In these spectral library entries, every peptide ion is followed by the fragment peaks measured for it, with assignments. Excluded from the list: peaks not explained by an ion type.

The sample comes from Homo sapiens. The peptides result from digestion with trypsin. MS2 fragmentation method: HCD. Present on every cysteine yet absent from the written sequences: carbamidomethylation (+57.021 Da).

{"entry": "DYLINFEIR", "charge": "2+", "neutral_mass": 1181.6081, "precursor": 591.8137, "x": [120.082, 136.076, 158.093, 175.120, 199.182, 227.176, 228.135, 249.124, 249.161, 251.104, 277.120, 277.154, 279.099, 288.204, 364.188, 392.183, 417.250, 505.269, 564.318, 661.335, 678.359, 791.444, 904.527], "h": [287, 188, 20, 136, 125, 23, 21, 77, 41, 1000, 70, 20, 805, 166, 24, 413, 56, 23, 157, 42, 1000, 856, 523], "label": ["F immonium", "Y immonium", "y1-NH3", "y1", "internal LI-CO", "internal LI", "internal IN", "internal FE-CO", "internal YL-CO", "a2", "internal FE", "internal YL", "b2", "y2", "a3", "b3", "y3", "b4", "y4", "y5-NH3", "y5", "y6", "y7"]}
Probability: 99%

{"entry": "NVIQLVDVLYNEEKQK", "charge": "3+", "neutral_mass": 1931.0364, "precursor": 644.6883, "x": [129.103, 136.076, 147.114, 185.166, 186.124, 187.108, 213.160, 214.119, 215.103, 242.151, 257.161, 258.146, 275.173, 314.171, 327.204, 328.186, 341.220, 355.235, 403.268, 427.257, 438.236, 456.250, 526.277, 532.311, 575.807, 633.325, 661.354, 682.860, 739.400, 775.398, 794.424, 794.921, 803.427, 859.974, 938.461, 1051.543, 1150.617, 1265.643, 1364.713, 1477.792], "h": [97, 85, 42, 78, 1000, 36, 40, 390, 73, 423, 38, 49, 50, 41, 82, 94, 61, 162, 59, 38, 51, 49, 33, 58, 38, 51, 48, 85, 163, 135, 61, 159, 98, 200, 267, 228, 96, 225, 131, 81], "label": ["y1-H2O", "Y immonium", "y1", "internal VI-CO", "a2", "internal VD-CO", "internal VI", "b2", "internal VD", "internal IQ", "y2-H2O", "y2-NH3", "y2", "internal VDV", "b3", "internal LVD", "internal VIQ", "internal IQL", "y3", "internal LVDV", "b4-NH3", "internal QLVD", "y8²⁺", "y4", "y9²⁺", "y10²⁺", "y5", "y11²⁺", "y12²⁺", "y6", "y13-H2O²⁺", "y13-NH3²⁺", "y13²⁺", "y14²⁺", "y7", "y8", "y9", "y10", "y11", "y12"]}
Probability: 99%